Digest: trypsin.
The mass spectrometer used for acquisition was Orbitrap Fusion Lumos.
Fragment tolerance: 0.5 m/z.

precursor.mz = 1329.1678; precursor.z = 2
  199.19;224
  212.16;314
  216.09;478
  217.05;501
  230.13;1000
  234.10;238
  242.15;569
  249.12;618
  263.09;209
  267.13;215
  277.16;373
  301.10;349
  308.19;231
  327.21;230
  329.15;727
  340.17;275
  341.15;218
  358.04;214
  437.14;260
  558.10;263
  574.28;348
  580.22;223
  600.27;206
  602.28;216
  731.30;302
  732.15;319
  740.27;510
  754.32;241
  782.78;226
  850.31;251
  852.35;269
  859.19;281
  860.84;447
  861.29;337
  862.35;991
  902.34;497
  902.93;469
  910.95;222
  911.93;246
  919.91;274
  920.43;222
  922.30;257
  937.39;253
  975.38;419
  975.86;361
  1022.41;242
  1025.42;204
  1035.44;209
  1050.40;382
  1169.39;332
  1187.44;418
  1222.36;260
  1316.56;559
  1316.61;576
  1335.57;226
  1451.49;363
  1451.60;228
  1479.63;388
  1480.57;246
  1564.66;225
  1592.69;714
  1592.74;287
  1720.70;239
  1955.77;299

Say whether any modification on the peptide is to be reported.
No, nothing to report.

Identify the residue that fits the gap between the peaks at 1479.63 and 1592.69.
Gap: 113.06 | Match: leucine or isoleucine (L/I) | Residue mass: 113.08

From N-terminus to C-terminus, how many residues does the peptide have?
It contains 25 residues.

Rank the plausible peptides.
SGIGGADGKHGLHEYLQTQVVYLQS
ID confidence: very strong, 99%
Not ruled out: none

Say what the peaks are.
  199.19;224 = ?
  212.16;314 = ?
  216.09;478 = ?
  217.05;501 = y2-NH3
  230.13;1000 = a3
  234.10;238 = y2
  242.15;569 = ?
  249.12;618 = ?
  263.09;209 = ?
  267.13;215 = ?
  277.16;373 = ?
  301.10;349 = ?
  308.19;231 = ?
  327.21;230 = ?
  329.15;727 = y3-H2O
  340.17;275 = ?
  341.15;218 = ?
  358.04;214 = ?
  437.14;260 = ?
  558.10;263 = b7
  574.28;348 = ?
  580.22;223 = ?
  600.27;206 = ?
  602.28;216 = ?
  731.30;302 = ?
  732.15;319 = ?
  740.27;510 = b15^2+
  754.32;241 = ?
  782.78;226 = ?
  850.31;251 = ?
  852.35;269 = a10
  859.19;281 = ?
  860.84;447 = y14^2+ or b17^2+
  861.29;337 = ?
  862.35;991 = b10-H2O
  902.34;497 = ?
  902.93;469 = ?
  910.95;222 = ?
  911.93;246 = ?
  919.91;274 = ?
  920.43;222 = y8-NH3 or b11-NH3
  922.30;257 = ?
  937.39;253 = b11 or y8
  975.38;419 = b19^2+
  975.86;361 = ?
  1022.41;242 = y17^2+ or a12
  1025.42;204 = ?
  1035.44;209 = ?
  1050.40;382 = b12 or y18^2+
  1169.39;332 = ?
  1187.44;418 = b13
  1222.36;260 = ?
  1316.56;559 = ?
  1316.61;576 = b14
  1335.57;226 = ?
  1451.49;363 = ?
  1451.60;228 = a15
  1479.63;388 = b15
  1480.57;246 = b15 M+1
  1564.66;225 = ?
  1592.69;714 = b16
  1592.74;287 = ?
  1720.70;239 = b17 or y14
  1955.77;299 = ?

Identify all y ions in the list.
y2.

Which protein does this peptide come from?
Lactaldehyde dehydrogenase (aldA, P25553), residues 455 to 479.